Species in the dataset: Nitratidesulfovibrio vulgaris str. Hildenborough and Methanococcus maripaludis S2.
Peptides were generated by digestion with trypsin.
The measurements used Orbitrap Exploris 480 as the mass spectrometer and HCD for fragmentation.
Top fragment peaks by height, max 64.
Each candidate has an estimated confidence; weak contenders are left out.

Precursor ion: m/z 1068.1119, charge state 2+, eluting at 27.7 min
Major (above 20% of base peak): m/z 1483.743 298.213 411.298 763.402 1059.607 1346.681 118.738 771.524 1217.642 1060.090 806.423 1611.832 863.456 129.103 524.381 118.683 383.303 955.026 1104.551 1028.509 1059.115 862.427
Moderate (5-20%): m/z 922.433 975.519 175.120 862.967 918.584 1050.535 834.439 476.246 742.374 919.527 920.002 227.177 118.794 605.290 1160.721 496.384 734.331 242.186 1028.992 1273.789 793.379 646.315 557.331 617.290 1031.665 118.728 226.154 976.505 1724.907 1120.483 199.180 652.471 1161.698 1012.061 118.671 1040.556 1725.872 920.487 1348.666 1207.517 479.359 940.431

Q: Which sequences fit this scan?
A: LLALLKHELEIKEEATER
Estimated confidence: near certain, 99%

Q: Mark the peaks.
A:
ion	m/z
y1	175.12
a2	199.18
b2	227.18
internal-LK	242.19
b3	298.21
a4	383.30
b4	411.30
y4	476.25
a5	496.38
b5	524.38
y5	605.29
b6	652.47
y6	734.33
y12(2+)	742.37
b7-18	771.52
y13(2+)	806.42
y7	862.43
y14(2+)	862.97
b8	918.58
y16(2+)	955.03
y8	975.52
b9	1031.67
prec-18(2+)	1059.12
prec-17(2+)	1059.61
y9	1104.55
y10	1217.64
b11	1273.79
y11	1346.68
y12	1483.74
y13	1611.83
y14	1724.91

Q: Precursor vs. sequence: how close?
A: Using the theoretical m/z of 1068.1072, one obtains an error of +4.4 ppm.